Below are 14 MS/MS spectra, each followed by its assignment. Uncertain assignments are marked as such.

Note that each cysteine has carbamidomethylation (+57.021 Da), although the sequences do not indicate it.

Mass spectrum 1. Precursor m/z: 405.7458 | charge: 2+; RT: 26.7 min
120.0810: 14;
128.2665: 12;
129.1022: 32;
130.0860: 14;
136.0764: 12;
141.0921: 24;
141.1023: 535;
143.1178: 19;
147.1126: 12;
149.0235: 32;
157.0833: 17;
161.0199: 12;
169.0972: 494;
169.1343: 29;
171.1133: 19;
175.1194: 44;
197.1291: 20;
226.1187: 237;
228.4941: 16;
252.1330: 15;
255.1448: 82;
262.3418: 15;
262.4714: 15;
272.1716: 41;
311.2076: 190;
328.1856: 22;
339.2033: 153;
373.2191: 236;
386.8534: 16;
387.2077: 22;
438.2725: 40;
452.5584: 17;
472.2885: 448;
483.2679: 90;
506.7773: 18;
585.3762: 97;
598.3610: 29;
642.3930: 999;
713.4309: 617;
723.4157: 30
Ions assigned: 175.12 y1, 272.17 y2, 373.22 y3, 472.29 y4, 585.38 y5, 642.39 y6, 713.43 y7, 169.10 b2, 226.12 b3, 339.20 b4, 438.27 b5, 255.14 y2-NH3, 141.10 a2, 311.21 a4, 143.12 GL-CO internal, 171.11 GL internal
Possible peptides:
1. PAGLVTPR, 99%
Modifications: none | Monoisotopic mass: 809.4759 Da | Mass error: +1.4 ppm | Intensity explained: 89% | Taxon: Homo sapiens | Neutral mass: 809.477 Da

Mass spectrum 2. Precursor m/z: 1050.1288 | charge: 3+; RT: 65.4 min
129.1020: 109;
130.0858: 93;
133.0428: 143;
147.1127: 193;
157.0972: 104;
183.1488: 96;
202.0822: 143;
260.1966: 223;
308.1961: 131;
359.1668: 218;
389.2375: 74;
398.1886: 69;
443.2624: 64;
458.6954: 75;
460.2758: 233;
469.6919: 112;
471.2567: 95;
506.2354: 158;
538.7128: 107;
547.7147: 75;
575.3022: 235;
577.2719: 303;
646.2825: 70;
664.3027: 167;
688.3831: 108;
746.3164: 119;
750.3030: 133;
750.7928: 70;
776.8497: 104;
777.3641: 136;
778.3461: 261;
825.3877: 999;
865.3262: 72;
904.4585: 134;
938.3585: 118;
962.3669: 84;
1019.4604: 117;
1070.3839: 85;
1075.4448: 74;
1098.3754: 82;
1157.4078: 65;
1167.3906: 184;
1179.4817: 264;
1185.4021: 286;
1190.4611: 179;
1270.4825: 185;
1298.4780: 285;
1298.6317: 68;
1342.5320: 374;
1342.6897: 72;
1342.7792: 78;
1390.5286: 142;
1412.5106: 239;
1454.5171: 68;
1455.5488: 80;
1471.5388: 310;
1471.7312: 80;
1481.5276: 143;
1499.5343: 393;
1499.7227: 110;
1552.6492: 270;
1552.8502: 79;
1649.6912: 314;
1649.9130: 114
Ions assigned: 147.11 y1, 260.20 y2, 389.24 y3, 460.28 y4, 575.30 y5, 688.38 y6, 904.46 y8, 825.39 y14++, 359.17 b3, 506.24 b4, 577.27 b5, 664.30 b6, 778.35 b7, 469.69 b8++, 750.30 b13++, 129.10 y1-H2O, 130.09 y1-NH3, 308.20 PPL internal, 471.26 PPLY internal, 746.32 PPLYCD internal, 133.04 imm C(cam)
Possible peptides:
1. RSDFASNCCSINSPPLYCDSEIDAELK, 99%
Modifications: only the fixed ones | Monoisotopic mass: 3147.3584 Da | Mass error: +2.0 ppm | Intensity explained: 41% | Neutral mass: 3147.365 Da

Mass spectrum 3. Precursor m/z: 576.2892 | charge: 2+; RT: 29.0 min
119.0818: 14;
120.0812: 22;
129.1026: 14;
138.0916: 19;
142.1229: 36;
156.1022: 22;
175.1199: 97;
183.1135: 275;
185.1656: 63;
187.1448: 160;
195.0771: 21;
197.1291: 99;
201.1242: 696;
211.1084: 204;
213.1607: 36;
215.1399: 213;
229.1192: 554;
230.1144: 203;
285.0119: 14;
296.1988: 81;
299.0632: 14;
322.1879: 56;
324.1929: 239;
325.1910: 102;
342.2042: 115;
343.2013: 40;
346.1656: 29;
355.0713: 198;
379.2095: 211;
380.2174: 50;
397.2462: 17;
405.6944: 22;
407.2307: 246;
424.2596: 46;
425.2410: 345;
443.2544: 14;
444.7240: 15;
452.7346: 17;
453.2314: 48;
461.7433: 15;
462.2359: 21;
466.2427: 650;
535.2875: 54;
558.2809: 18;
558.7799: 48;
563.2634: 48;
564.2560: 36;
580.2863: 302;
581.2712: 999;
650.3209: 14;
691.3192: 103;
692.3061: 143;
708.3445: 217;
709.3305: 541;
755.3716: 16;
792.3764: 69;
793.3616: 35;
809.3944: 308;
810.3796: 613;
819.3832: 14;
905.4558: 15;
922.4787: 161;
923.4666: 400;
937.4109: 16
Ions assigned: 175.12 y1, 322.19 y2, 379.21 y3, 466.24 y4, 581.27 y5, 709.33 y6, 810.38 y7, 405.69 y7++, 923.47 y8, 462.24 y8++, 229.12 b2, 342.20 b3, 443.25 b4, 563.26 y5-H2O, 691.32 y6-H2O, 692.31 y6-NH3, 346.17 y6-H2O++, 792.38 y7-H2O, 793.36 y7-NH3, 905.46 y8-H2O, 453.23 y8-H2O++, 211.11 b2-H2O, 324.19 b3-H2O, 425.24 b4-H2O, 201.12 a2, 185.17 VL-CO internal, 187.14 LT-CO internal, 197.13 LT-H2O internal, 213.16 VL internal, 215.14 LT internal, 230.11 TQ internal, 325.19 LTQ-H2O internal, 343.20 LTQ internal, 120.08 imm F
Possible peptides:
1. EVLTQN(+0.98)SGFR, 90%
2. EVLTQ(+0.98)NSGFR, 10%
Too few site-determining ions to place the modification firmly.
Modifications: deamidation on N6 | Monoisotopic mass: 1150.5619 Da | Mass error: +1.7 ppm | Intensity explained: 76% | Taxon: Homo sapiens | Neutral mass: 1150.564 Da

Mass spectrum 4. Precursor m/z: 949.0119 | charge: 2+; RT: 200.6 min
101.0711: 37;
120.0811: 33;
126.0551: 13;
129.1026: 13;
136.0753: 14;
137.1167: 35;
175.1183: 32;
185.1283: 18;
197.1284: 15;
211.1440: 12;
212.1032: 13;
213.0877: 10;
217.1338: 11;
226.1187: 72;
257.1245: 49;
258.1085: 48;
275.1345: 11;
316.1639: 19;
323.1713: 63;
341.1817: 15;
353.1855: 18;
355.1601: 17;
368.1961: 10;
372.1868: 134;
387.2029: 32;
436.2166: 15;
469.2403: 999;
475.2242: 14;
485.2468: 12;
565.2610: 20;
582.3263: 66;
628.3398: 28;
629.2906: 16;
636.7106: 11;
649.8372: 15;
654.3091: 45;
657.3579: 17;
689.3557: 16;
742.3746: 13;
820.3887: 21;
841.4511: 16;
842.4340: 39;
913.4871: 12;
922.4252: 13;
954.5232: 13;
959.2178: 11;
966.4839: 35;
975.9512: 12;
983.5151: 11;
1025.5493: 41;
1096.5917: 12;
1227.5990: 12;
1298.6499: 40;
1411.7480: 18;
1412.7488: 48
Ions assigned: 257.12 y2, 841.45 y7, 212.10 b2-CH4SO, 1298.65 b11-NH3, 101.07 imm Q
Possible peptides:
1. M(+15.99)QLPLALCLVCLLVHT, 60%
2. AQGSRVPLETNSSARPAR, 5%
3. something else, 35%
Different peptides fit this precursor.
Neutral mass: 1896.009 Da

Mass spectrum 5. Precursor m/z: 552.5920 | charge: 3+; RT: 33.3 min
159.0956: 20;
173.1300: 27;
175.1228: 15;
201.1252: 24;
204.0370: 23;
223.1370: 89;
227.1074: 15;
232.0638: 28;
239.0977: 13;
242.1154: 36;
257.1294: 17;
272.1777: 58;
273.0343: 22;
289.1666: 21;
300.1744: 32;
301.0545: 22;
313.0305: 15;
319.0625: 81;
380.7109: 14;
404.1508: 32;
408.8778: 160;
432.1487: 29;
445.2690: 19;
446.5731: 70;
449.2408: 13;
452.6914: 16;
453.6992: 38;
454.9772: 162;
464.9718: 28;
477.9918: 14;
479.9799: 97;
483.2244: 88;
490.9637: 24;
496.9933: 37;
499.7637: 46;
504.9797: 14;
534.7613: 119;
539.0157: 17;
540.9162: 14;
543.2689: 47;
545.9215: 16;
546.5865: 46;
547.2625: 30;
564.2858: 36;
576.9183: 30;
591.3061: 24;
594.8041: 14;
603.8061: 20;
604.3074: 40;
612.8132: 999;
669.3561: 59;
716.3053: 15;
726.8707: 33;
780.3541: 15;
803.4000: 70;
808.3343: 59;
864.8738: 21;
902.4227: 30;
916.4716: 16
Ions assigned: 175.12 y1, 445.27 y3, 223.14 y3++, 380.71 y6++, 449.24 y7++, 499.76 y8++, 564.29 y9++, 612.81 y10++, 408.88 y10+++, 669.36 y11++, 446.57 y11+++, 726.87 y12++, 543.27 y4-NH3, 603.81 y10-H2O++, 546.59 p-H2O+++, 173.13 SL-CO internal, 201.13 SL internal
Possible peptides:
1. (+43.01)-CDLPETHSLDNRR, 90%
Modifications: carbamylation on the N-terminus | Monoisotopic mass: 1654.7482 Da | Mass error: +3.6 ppm | Intensity explained: 53% | Taxon: Homo sapiens | Neutral mass: 1654.754 Da

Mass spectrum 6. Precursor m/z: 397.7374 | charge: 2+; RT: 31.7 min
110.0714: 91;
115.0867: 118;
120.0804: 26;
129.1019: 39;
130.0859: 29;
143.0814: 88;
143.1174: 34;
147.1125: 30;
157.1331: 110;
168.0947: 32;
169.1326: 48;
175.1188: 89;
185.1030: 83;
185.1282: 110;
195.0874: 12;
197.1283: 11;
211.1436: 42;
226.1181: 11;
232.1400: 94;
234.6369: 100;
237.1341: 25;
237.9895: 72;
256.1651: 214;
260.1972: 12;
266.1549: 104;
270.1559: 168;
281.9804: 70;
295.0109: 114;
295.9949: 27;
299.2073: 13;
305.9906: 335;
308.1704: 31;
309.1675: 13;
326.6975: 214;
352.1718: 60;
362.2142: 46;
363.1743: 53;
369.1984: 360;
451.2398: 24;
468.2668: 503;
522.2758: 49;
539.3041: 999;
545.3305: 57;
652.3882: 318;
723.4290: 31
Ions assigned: 175.12 y1, 232.14 y2, 369.20 y3, 468.27 y4, 234.64 y4++, 539.30 y5, 270.16 y5++, 652.39 y6, 326.70 y6++, 723.43 y7, 362.21 y7++, 143.08 b2, 256.17 b3, 352.17 y3-NH3, 451.24 y4-NH3, 522.28 y5-NH3, 115.09 a2, 157.13 AI-CO internal, 185.13 AI internal, 195.09 HG internal, 237.13 VH internal, 308.17 AVH internal, 110.07 imm H
Possible peptides:
1. AAIAVHGR, 99%
Modifications: none | Monoisotopic mass: 793.4559 Da | Mass error: +5.5 ppm | Intensity explained: 75% | Taxon: Homo sapiens | Neutral mass: 793.460 Da

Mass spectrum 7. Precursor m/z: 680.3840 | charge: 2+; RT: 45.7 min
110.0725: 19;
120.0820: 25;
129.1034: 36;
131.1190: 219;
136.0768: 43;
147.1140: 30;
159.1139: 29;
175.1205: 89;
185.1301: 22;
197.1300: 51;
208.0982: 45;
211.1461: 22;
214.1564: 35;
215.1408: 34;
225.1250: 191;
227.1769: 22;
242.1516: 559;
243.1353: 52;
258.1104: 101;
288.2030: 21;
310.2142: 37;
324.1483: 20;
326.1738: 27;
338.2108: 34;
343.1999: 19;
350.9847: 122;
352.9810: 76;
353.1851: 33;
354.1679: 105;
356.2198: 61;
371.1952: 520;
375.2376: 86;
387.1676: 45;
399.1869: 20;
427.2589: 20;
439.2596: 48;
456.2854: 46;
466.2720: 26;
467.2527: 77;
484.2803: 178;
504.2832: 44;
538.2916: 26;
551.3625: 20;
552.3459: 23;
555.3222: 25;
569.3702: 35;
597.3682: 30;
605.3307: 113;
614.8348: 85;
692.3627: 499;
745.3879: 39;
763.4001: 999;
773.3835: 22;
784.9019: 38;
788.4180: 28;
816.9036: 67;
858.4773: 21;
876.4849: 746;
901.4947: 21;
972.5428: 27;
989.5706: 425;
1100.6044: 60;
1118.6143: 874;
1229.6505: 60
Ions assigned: 175.12 y1, 288.20 y2, 375.24 y3, 504.28 y4, 605.33 y5, 692.36 y6, 763.40 y7, 876.48 y8, 989.57 y9, 1118.61 y10, 242.15 b2, 371.20 b3, 484.28 b4, 597.37 b5, 745.39 y7-H2O, 858.48 y8-H2O, 972.54 y9-NH3, 1100.60 y10-H2O, 1229.65 y11-NH3, 614.83 y11-H2O++, 225.13 b2-NH3, 353.19 b3-H2O, 354.17 b3-NH3, 466.27 b4-H2O, 467.25 b4-NH3, 214.16 a2, 343.20 a3, 456.29 a4, 569.37 a5, 185.13 LA internal, 215.14 EL-CO internal, 227.18 LL internal, 243.14 EL internal, 258.11 QE internal, 338.21 ELL-H2O internal, 356.22 ELL internal, 427.26 ELLA internal
Possible peptides:
1. LQELLASTESIR, 99%
Modifications: none | Monoisotopic mass: 1358.7405 Da | Mass error: +9.5 ppm | Intensity explained: 84% | Taxon: Homo sapiens | Neutral mass: 1358.753 Da

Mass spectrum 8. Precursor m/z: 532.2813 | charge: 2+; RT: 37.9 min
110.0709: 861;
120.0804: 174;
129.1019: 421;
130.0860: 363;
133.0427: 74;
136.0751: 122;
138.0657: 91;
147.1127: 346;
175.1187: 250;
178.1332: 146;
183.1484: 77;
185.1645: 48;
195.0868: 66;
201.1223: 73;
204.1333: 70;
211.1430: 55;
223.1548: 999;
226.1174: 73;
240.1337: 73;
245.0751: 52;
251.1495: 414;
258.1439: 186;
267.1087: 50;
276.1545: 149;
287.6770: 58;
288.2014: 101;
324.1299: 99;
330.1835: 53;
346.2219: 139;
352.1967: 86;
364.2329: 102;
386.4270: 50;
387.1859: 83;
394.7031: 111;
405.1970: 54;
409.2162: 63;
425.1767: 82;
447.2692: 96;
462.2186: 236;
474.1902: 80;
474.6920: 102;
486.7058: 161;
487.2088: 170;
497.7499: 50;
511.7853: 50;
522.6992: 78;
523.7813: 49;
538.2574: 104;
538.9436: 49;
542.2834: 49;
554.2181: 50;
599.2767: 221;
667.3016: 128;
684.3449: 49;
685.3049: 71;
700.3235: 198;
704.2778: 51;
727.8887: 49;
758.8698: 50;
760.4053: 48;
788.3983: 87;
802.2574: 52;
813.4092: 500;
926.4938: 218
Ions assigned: 147.11 y1, 276.15 y2, 405.20 y3, 462.22 y4, 599.28 y5, 700.32 y6, 813.41 y7, 926.49 y8, 251.15 b2, 364.23 b3, 330.18 b6++, 788.40 b7, 394.70 b7++, 129.10 y1-H2O, 130.09 y1-NH3, 258.14 y2-H2O, 387.19 y3-H2O, 346.22 b3-H2O, 447.27 b4-H2O, 223.15 a2, 760.41 a7, 195.09 HG internal, 324.13 HGE internal, 352.20 ITH internal, 409.22 ITHG internal, 425.18 THGE internal, 110.07 imm H
Possible peptides:
1. HIITHGEEK, 99%
Modifications: none | Monoisotopic mass: 1062.5458 Da | Mass error: +2.1 ppm | Intensity explained: 67% | Taxon: Homo sapiens | Neutral mass: 1062.548 Da

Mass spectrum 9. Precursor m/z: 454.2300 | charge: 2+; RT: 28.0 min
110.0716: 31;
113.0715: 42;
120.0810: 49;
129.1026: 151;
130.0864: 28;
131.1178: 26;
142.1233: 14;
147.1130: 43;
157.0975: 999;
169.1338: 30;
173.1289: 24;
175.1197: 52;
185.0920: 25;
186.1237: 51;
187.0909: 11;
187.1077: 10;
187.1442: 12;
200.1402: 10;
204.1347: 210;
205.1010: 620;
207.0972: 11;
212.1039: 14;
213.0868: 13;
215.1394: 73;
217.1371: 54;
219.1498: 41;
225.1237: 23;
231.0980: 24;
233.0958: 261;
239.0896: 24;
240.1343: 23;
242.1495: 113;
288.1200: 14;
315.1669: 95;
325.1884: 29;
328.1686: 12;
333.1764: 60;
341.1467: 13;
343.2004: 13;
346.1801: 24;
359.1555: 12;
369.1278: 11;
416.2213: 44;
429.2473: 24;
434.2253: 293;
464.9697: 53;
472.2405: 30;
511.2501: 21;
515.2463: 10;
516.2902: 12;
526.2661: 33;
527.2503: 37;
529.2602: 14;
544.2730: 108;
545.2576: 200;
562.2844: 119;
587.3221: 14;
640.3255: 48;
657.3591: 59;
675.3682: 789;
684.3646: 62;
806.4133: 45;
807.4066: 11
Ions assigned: 147.11 y1, 204.13 y2, 333.18 y3, 434.23 y4, 562.28 y5, 675.37 y6, 806.41 y7, 233.10 b2, 346.18 b3, 129.10 y1-H2O, 130.09 y1-NH3, 186.12 y2-H2O, 187.11 y2-NH3, 315.17 y3-H2O, 544.27 y5-H2O, 545.26 y5-NH3, 657.36 y6-H2O, 328.17 b3-H2O, 205.10 a2, 213.09 TE-H2O internal, 231.10 TE internal, 242.15 LQ internal, 288.12 TEG internal, 325.19 LQT-H2O internal, 341.15 QTE-H2O internal, 343.20 LQT internal, 359.16 QTE internal, 472.24 LQTE internal
Possible peptides:
1. TMLQTEGK, 99%
Modifications: none | Monoisotopic mass: 906.4481 Da | Mass error: -2.9 ppm | Intensity explained: 63% | Taxon: Homo sapiens | Neutral mass: 906.445 Da

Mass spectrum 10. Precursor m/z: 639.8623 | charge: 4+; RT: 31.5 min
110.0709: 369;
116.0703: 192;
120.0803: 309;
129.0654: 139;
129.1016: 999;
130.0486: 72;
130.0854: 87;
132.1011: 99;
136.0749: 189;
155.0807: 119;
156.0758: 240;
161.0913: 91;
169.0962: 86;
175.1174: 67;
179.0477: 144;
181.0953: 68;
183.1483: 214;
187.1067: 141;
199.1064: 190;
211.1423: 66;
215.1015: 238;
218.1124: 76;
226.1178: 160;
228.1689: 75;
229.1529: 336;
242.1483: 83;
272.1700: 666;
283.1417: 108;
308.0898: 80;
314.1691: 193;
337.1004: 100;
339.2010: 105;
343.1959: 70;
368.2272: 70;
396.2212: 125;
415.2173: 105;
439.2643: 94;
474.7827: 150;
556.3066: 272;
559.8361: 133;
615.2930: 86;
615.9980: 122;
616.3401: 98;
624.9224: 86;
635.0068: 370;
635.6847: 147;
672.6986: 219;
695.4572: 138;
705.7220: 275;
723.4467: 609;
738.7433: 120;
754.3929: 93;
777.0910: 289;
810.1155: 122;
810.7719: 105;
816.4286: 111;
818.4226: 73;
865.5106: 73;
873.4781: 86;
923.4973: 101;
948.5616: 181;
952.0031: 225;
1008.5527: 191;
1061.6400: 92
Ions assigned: 175.12 y1, 272.17 y2, 754.39 y12++, 818.42 y13++, 923.50 y15++, 616.00 y15+++, 952.00 y16++, 635.01 y16+++, 1008.55 y17++, 672.70 y17+++, 705.72 y18+++, 738.74 y19+++, 777.09 y20+++, 810.12 y21+++, 228.17 b2, 343.20 b3, 211.14 b2-NH3, 314.17 VDV internal, 339.20 PIQ internal, 396.22 GPIQ internal
Possible peptides:
1. KVDVVLGPIQLQTPPRREEEPR, 99%
Modifications: none | Monoisotopic mass: 2555.4184 Da | Mass error: +0.7 ppm | Intensity explained: 32% | Taxon: Homo sapiens | Neutral mass: 2555.420 Da

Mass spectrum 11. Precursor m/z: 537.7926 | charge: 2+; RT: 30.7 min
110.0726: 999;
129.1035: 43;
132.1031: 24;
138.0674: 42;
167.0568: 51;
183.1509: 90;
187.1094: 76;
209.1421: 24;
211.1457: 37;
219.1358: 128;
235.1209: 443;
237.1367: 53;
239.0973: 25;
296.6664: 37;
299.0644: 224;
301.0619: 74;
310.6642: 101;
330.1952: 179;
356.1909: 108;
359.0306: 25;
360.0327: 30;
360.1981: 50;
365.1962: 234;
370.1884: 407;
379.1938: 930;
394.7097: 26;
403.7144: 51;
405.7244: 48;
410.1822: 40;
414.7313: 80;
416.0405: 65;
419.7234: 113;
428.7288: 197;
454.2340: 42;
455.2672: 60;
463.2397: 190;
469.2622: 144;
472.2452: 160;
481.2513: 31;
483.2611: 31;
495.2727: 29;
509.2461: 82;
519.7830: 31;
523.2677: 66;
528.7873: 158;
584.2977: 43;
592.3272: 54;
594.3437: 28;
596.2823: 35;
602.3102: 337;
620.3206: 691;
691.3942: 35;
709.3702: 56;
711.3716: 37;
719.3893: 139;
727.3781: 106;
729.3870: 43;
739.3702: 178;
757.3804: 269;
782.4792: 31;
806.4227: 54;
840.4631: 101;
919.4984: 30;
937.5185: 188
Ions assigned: 132.10 y1, 219.14 y2, 455.27 y4, 727.38 y7, 840.46 y8, 937.52 y9, 469.26 y9++, 235.12 b2, 620.32 b6, 310.66 b6++, 757.38 b7, 379.19 b7++, 428.73 b8++, 472.25 b9++, 709.37 y7-H2O, 330.20 b3-H2O, 602.31 b6-H2O, 739.37 b7-H2O, 370.19 b7-H2O++, 419.72 b8-H2O++, 463.24 b9-H2O++, 592.33 a6, 729.39 a7, 528.79 p-H2O++, 183.15 PL-CO internal, 187.11 VS internal, 209.14 HV-CO internal, 211.15 PL internal, 237.14 HV internal, 365.20 QHV internal, 410.18 GSQH internal, 483.26 PLGSQ internal, 110.07 imm H
Possible peptides:
1. HPLGSQHVSL, 99%
Modifications: none | Monoisotopic mass: 1073.5618 Da | Mass error: +8.2 ppm | Intensity explained: 80% | Neutral mass: 1073.571 Da

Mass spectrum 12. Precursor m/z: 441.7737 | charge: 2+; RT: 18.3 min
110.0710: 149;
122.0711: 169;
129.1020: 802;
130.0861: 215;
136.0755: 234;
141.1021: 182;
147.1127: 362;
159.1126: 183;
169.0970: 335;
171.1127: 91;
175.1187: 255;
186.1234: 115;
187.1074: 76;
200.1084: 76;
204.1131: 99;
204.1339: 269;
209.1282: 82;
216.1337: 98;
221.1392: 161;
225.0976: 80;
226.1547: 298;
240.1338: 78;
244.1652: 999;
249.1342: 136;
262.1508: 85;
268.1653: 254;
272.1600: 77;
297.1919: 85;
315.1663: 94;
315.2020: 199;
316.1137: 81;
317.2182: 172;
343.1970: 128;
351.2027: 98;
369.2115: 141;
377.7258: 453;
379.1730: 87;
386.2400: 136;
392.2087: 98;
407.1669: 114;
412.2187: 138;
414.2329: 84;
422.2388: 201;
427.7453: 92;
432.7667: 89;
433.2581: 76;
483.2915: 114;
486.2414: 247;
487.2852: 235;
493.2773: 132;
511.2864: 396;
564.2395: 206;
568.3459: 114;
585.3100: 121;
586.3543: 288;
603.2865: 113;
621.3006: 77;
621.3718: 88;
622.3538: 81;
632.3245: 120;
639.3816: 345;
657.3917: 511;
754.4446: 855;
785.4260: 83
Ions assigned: 147.11 y1, 244.17 y2, 315.20 y3, 386.24 y4, 487.29 y5, 586.35 y6, 657.39 y7, 754.44 y8, 377.73 y8++, 226.15 b2, 297.19 b3, 568.35 b6, 639.38 b7, 129.10 y1-H2O, 130.09 y1-NH3, 369.21 y4-NH3, 209.13 b2-NH3, 621.37 b7-H2O, 622.35 b7-NH3, 432.77 p-H2O++, 433.26 p-NH3++, 141.10 PA-CO internal, 169.10 PA internal, 171.11 AV internal, 240.13 AAP internal, 268.17 PAV internal, 272.16 AVT internal, 343.20 AVTA internal, 511.29 PAVTAA internal
Possible peptides:
1. KPAVTAAPK, 99%
Modifications: none | Monoisotopic mass: 881.5335 Da | Mass error: -0.7 ppm | Intensity explained: 63% | Taxon: Homo sapiens | Neutral mass: 881.533 Da

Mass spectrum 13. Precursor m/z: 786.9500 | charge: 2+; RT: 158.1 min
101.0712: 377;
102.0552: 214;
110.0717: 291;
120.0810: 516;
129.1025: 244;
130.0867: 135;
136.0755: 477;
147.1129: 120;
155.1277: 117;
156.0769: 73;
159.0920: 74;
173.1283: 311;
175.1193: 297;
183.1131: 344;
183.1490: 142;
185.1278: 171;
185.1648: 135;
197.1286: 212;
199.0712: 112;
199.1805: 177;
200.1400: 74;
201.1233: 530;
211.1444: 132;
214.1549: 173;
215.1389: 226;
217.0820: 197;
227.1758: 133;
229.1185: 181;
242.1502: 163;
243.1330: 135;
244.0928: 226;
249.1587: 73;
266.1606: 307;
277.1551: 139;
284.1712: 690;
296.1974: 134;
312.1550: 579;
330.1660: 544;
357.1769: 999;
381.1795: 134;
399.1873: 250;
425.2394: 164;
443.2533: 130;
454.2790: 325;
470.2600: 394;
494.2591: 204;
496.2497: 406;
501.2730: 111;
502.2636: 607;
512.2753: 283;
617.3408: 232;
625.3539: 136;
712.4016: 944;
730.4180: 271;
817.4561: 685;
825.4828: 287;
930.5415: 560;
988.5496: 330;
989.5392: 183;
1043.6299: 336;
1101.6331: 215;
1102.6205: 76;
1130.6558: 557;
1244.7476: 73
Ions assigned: 147.11 y1, 284.17 y2, 454.28 y4, 617.34 y5, 730.42 y6, 817.46 y7, 930.54 y8, 1043.63 y9, 1130.66 y10, 201.12 b2, 330.17 b3, 443.25 b4, 129.10 y1-H2O, 130.09 y1-NH3, 266.16 y2-H2O, 183.11 b2-H2O, 312.16 b3-H2O, 425.24 b4-H2O, 512.28 b5-H2O, 625.35 b6-H2O, 173.13 a2, 199.07 SE-H2O internal, 199.18 LL-CO internal, 215.14 EL-CO internal, 217.08 SE internal, 227.18 LL internal, 243.13 EL internal, 249.16 LY-CO internal, 277.16 LY internal, 102.06 imm E, 110.07 imm H, 136.08 imm Y
Possible peptides:
1. LSELSLLSLYGIHK, 99%
Modifications: none | Monoisotopic mass: 1571.8923 Da | Mass error: -4.4 ppm | Intensity explained: 53% | Taxon: Homo sapiens | Neutral mass: 1571.885 Da

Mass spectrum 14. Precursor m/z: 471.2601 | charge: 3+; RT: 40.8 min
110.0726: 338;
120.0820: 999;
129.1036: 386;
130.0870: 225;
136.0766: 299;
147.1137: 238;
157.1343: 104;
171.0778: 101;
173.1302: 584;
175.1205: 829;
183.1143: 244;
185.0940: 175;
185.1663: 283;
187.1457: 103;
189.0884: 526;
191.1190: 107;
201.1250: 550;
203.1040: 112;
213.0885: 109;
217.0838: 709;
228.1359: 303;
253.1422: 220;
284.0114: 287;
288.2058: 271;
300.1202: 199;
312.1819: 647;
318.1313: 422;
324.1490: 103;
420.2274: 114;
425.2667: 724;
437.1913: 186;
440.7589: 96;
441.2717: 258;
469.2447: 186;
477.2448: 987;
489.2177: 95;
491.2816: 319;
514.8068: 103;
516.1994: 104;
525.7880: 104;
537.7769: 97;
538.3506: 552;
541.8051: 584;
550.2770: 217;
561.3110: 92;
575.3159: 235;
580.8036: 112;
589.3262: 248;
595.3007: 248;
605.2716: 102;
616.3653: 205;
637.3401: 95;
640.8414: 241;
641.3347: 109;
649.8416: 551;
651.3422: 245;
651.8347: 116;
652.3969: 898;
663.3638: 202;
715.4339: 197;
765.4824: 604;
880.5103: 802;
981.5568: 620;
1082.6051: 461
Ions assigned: 175.12 y1, 312.18 y2, 425.27 y3, 538.35 y4, 652.40 y5, 765.48 y6, 880.51 y7, 440.76 y7++, 981.56 y8, 491.28 y8++, 1082.61 y9, 541.81 y9++, 649.84 y11++, 201.13 b2, 640.84 y11-H2O++, 641.33 y11-NH3++, 183.11 b2-H2O, 173.13 a2, 185.09 TT-H2O internal, 189.09 SE-CO internal, 203.10 TT internal, 217.08 SE internal, 228.14 LN internal, 300.12 SET-H2O internal, 318.13 SET internal, 110.07 imm H
Possible peptides:
1. ISETTDLNLLHR, 99%
Modifications: none | Monoisotopic mass: 1410.7467 Da | Mass error: +8.3 ppm | Intensity explained: 59% | Taxon: Homo sapiens | Neutral mass: 1410.758 Da

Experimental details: Material from Homo sapiens was analysed. Fragmentation used: HCD.